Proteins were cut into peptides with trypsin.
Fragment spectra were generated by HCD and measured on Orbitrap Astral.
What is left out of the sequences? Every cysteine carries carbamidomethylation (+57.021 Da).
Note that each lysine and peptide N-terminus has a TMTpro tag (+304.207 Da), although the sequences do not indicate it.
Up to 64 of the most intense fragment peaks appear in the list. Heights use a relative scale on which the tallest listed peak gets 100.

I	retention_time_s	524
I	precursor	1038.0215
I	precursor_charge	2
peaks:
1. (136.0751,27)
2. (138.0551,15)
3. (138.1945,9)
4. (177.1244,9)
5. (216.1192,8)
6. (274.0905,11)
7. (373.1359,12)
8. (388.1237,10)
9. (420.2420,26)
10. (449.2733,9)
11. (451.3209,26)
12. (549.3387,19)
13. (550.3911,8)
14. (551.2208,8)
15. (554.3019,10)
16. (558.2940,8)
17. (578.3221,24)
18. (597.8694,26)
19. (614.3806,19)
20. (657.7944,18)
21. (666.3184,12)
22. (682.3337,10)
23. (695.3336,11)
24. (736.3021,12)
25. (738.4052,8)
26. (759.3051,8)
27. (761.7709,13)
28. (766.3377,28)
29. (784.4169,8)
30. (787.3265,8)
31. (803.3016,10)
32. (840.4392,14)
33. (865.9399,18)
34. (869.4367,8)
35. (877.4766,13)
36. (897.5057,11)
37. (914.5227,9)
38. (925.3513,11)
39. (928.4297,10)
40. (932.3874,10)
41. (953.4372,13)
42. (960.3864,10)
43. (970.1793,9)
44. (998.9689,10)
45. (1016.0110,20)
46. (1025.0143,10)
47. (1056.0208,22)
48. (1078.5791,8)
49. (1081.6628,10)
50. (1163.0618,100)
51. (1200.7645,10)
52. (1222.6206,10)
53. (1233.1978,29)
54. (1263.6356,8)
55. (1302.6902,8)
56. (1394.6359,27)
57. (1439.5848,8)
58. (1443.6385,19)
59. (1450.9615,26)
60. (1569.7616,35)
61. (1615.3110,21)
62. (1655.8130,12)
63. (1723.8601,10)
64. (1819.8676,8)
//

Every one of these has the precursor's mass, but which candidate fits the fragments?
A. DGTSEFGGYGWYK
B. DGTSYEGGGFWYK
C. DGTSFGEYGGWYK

C
For the b and y ions, the match counts are 4 for A, 4 for B and 7 for C.

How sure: 99%
Assigned peaks: y1 (451.32) | y2 (614.38) | y5 (914.52) | y8 (1263.64) | y12 (1655.81) | b1 (420.24) | b6 (869.44) | b11-H2O (1443.64) | a2 (449.27) | Imm-Y (136.08)